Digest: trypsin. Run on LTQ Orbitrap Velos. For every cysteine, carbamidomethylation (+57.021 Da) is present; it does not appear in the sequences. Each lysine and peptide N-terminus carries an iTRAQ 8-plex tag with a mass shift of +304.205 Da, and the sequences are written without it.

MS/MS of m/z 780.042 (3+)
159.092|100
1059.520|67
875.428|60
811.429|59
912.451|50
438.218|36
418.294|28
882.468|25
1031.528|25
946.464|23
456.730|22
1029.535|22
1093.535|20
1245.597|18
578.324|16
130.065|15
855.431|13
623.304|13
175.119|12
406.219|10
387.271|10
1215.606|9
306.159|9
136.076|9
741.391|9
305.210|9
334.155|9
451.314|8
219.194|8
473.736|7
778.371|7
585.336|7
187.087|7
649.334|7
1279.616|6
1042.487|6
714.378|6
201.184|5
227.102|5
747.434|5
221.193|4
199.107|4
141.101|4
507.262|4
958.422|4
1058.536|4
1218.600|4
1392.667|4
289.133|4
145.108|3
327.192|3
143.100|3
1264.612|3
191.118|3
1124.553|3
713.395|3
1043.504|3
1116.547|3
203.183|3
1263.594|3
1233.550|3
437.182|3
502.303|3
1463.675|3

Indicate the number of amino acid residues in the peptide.
A total of 16 residues.

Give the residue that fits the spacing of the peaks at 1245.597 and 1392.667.
The gap amounts to 147.070; the matching residue is phenylalanine (F) at residue mass 147.068.

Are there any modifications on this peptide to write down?
Modified: yes (oxidation on M12).

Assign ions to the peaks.
y1 at 175.119; y3 at 387.271; y4 at 502.303; y5 at 649.334; y6 at 778.371; y7 at 875.428; y7^2 at 438.218; y8 at 946.464; y8^2 at 473.736; y9 at 1093.535; y10 at 1279.616; b1 at 418.294; b2 at 578.324; b3 at 741.391; b4 at 855.431; b5 at 912.451; b6 at 1059.520; b7 at 1245.597; b8 at 1392.667; y5-CH4SO at 585.336; y6-CH4SO at 714.378; y7-CH4SO at 811.429; y7-CH4SO^2 at 406.219; y8-CH4SO at 882.468; y9-CH4SO at 1029.535; y10-CH4SO at 1215.606; b6-NH3 at 1042.487; a3 at 713.395; a6 at 1031.528; int(PE-CO) at 199.107; int(PE) at 227.102; int(FW-CO) at 306.159; int(FW) at 334.155; Y immonium at 136.076; W immonium at 159.092; intact tag at 305.210

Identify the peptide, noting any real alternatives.
LCYNGFWFAPEM(ox)DLVR
Confidence: 99%

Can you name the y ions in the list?
y1, y3, y4, y5, y6, y7, y8, y9 and y10.

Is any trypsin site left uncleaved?
The peptide contains none.

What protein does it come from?
Argininosuccinate synthase (PTTT1_LOCUS7083, A0A8J9SPG7), residues 322 to 337.